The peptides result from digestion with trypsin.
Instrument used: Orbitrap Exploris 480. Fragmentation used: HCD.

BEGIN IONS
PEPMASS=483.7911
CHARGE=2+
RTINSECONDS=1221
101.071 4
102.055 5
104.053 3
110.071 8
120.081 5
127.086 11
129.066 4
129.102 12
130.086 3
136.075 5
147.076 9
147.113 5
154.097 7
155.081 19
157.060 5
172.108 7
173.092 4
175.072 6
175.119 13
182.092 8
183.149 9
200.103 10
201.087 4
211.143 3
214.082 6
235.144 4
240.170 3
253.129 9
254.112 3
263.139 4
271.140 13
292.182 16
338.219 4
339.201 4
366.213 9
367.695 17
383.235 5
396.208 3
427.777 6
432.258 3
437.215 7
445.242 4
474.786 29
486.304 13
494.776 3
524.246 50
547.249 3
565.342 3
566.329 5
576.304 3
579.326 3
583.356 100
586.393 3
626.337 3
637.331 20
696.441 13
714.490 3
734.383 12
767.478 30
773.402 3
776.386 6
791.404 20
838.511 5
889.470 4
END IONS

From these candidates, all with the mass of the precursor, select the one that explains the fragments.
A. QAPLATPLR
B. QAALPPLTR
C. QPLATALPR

B
Number of matched b and y ions: 5 for A, 9 for B and 3 for C.

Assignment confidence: 0.99
Assigned peaks:
mz,ion
101.071,a1
172.108,a2
175.119,y1
182.092,b2-H2O
183.149,int. LP-CO
200.103,b2
211.143,int. LP
235.144,y4-NH3++
253.129,b3-H2O
254.112,b3-NH3
271.140,b3
292.182,y5++
366.213,b4-H2O
474.786,parent-H2O++
486.304,y4
565.342,y5-H2O
566.329,y5-NH3
583.356,y5
696.441,y6
767.478,y7
838.511,y8
Probable co-eluting peptide: SSGPISFDR [z=2] - b2 175.072, y3 437.215, y4 524.246, y5 637.331, y6 734.383, y7 791.404